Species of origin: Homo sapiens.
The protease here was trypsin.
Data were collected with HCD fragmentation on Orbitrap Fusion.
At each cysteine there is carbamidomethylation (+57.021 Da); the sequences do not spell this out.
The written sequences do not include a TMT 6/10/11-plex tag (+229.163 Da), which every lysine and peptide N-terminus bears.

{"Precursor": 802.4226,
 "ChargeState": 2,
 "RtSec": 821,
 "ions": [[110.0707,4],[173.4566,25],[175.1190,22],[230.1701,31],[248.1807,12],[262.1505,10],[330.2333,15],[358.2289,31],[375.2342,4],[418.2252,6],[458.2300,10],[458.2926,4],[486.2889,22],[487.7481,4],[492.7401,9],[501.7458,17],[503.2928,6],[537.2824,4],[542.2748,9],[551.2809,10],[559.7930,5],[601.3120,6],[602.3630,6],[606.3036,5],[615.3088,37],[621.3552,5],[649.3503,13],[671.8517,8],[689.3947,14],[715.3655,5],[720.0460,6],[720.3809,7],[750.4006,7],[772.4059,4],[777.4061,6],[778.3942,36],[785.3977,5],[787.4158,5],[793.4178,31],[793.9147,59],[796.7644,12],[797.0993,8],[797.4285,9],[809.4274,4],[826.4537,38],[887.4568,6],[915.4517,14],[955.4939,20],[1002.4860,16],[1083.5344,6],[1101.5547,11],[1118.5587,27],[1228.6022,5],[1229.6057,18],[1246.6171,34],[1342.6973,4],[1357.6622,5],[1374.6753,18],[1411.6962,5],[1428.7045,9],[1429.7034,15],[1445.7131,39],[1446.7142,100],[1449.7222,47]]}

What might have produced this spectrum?
QQYEHSVQISR 0.99

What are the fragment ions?
y1 = 175.12; y2 = 262.15; y3 = 375.23; y4 = 503.29; y5 = 602.36; y6 = 689.39; y7 = 826.45; y8 = 955.49; y9 = 1118.56; y10 = 1246.62; b1 = 358.23; b2 = 486.29; b3 = 649.35; b4 = 778.39; b5 = 915.45; b5^2+ = 458.23; b6 = 1002.49; b6^2+ = 501.75; b7 = 1101.55; b7^2+ = 551.28; b8 = 1229.61; b8^2+ = 615.31; b9 = 1342.70; b9^2+ = 671.85; b10^2+ = 715.37; y7-NH3 = 809.43; y10-H2O = 1228.60; b6-H2O^2+ = 492.74; b7-H2O = 1083.53; b7-H2O^2+ = 542.27; b8-H2O^2+ = 606.30; a1 = 330.23; a2 = 458.29; a3 = 621.36; a4 = 750.40; a5 = 887.46; precursor-H2O^2+ = 793.42; precursor-NH3^2+ = 793.91; imm H = 110.07; tag ion = 230.17

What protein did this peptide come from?
SEC14-like protein 2 (SEC14L2, O76054), residues 276 to 286.